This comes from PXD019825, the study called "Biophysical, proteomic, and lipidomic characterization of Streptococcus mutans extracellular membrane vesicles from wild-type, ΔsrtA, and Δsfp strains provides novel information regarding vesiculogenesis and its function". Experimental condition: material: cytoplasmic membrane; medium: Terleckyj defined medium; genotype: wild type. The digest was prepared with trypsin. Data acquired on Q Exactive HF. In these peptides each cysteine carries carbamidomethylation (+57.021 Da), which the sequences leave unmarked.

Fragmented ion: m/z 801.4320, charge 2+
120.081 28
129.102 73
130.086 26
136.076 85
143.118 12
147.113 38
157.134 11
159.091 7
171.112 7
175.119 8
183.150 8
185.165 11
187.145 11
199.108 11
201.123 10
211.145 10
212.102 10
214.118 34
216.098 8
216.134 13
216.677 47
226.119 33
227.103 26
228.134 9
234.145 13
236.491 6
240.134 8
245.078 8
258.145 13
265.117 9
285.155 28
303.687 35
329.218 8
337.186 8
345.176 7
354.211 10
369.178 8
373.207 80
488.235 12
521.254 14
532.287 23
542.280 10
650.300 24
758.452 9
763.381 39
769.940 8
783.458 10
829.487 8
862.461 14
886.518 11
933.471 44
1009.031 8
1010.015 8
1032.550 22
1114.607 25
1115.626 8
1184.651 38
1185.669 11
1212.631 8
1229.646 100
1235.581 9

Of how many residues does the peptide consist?
14 amino acid residues.

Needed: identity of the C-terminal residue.
Lysine, K.

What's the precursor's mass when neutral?
1600.849 Da, found by subtracting 1.00728 from the m/z and multiplying the difference by 2.

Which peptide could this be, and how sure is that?
- RFLDLLAGIDDPEK (99%)

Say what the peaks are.
120.081 = imm F; 129.102 = y1-H2O; 130.086 = y1-NH3; 147.113 = y1; 258.145 = y2-H2O; 373.207 = y3; 488.235 = y4; 532.287 = b4; 758.452 = b6; 829.487 = b7; 886.518 = b8; 1114.607 = b10; 1212.631 = b11-NH3; 1229.646 = b11
Likely co-fragmented peptide: SKIIGIDLGTTNSAVAVLEGTESK (3+), giving 216.134 = b2; 234.145 = y2; 329.218 = b3; 521.254 = y5; 650.300 = y6; 763.381 = y7; 1032.550 = y10